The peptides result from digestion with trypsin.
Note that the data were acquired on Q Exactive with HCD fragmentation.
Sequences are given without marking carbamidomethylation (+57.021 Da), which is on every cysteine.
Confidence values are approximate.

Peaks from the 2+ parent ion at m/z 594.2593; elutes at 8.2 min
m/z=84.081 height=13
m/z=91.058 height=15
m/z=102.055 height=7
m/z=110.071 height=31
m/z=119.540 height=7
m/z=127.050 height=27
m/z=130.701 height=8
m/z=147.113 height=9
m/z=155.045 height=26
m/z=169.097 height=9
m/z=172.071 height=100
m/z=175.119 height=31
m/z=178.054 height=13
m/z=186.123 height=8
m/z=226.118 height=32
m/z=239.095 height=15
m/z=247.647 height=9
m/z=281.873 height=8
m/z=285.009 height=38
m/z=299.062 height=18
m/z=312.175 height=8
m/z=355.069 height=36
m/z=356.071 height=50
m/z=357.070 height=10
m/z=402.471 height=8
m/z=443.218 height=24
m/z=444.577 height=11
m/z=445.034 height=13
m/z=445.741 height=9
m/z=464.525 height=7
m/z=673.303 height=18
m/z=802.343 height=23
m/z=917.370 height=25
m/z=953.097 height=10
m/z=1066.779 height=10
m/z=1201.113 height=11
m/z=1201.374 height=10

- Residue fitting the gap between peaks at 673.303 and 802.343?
  Subtraction gives 129.040, which matches the residue mass of glutamate (E) (129.043).

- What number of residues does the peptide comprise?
  The peptide has 10 residues.

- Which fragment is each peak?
  y1 at 175.119, y2 at 312.175, y3 at 443.218, y5 at 673.303, y6 at 802.343, y7 at 917.370, b2 at 172.071, b2-NH3 at 155.045, Imm-E at 102.055, Imm-H at 110.071

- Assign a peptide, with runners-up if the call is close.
  - GNVDETEMHR	confident

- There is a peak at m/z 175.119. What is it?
  At m/z 175.119 the ion is y1, which denotes the last residue (R), charge 1+.

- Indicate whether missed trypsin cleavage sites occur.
  Missed sites: 0.

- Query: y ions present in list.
  y1, y2, y3, y5, y6 and y7.

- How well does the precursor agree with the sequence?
  Using the theoretical m/z of 594.2591, one obtains an error of +0.3 ppm.